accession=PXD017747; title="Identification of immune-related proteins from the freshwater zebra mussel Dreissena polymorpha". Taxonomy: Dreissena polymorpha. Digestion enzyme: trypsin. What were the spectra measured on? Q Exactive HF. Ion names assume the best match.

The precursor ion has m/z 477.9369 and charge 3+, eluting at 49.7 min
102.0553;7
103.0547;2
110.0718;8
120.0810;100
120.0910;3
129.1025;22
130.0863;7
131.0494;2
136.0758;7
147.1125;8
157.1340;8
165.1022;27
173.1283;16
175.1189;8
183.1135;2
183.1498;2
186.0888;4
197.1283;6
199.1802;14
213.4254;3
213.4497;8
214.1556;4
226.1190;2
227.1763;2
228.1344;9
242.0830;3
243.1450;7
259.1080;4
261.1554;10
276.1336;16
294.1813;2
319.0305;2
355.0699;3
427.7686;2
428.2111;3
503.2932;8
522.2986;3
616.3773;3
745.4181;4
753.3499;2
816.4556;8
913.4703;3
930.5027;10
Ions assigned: 147.11 -> y1 +K, 261.16 -> y2 +N, 503.29 -> y4 +NK, 616.38 -> y5 +I, 745.42 -> y6 +E, 816.46 -> y7 +A, 930.50 -> y8 +N, 522.30 -> y9(2+) +L, 276.13 -> b2 +FQ, 129.10 -> y1-H2O, 130.09 -> y1-NH3, 243.15 -> y2-H2O, 913.47 -> y8-NH3, 259.11 -> b2-NH3, 186.09 -> internal NA, 199.18 -> internal LL-CO, 227.18 -> internal LL, 228.13 -> internal LN, 428.21 -> internal LNAE, 102.06 -> imm(E), 120.08 -> imm(F)
Candidates:
1. FQLLNAEINKNK 99%
Mods: none; Elemental formula: C64H106N18O19; Theoretical neutral mass: 1430.7882 Da; Precursor error: +0.5 ppm; Explained intensity: 67%; Cleavages seen: 9 of 11; From protein: C-type lectin domain-containing protein (DPMN_100978, A0A9D4LHW8); Protein positions: 139-150; Residues the ladder does not order: F1-Q2, N9-K10